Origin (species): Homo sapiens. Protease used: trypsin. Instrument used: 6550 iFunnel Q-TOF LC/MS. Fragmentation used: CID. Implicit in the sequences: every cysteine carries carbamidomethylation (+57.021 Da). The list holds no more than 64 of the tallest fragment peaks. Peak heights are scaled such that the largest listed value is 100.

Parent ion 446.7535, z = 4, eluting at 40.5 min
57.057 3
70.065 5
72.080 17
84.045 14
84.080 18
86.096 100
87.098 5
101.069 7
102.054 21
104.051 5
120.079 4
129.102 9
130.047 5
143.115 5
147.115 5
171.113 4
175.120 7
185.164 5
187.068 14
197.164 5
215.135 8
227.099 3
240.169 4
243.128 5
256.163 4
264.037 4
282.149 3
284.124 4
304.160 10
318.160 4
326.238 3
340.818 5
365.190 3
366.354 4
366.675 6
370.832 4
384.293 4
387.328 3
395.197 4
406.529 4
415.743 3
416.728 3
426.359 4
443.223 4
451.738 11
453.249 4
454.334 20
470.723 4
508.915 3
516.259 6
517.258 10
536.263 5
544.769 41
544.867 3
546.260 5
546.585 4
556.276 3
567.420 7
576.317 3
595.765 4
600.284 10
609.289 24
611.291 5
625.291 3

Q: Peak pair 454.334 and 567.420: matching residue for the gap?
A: They sit 113.086 apart, and that matches leucine or isoleucine (L/I) (residue mass 113.084).

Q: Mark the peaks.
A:
72.080 imm(V)
84.045 imm(E-H2O)
84.080 imm(K-NH3)
86.096 imm(L/I)
87.098 imm(L/I) isotope
102.054 imm(E)
175.120 y1
304.160 y2
395.197 y6²⁺
406.529 y10³⁺
443.223 y7-NH3²⁺
451.738 y7²⁺
454.334 b4
516.259 y8²⁺
536.263 y9-NH3²⁺
544.769 y9²⁺
567.420 b5
600.284 y10-H2O²⁺
609.289 y10²⁺

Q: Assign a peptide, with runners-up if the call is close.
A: KLVILEGELERAEER
Confidence: confident, 99%

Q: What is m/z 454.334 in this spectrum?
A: The peak at m/z 454.334 is the ion b4, which here means the first 4 residues (KLVI), charge 1+.

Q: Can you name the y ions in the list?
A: y1, y2, y6, y7, y8, y9 and y10.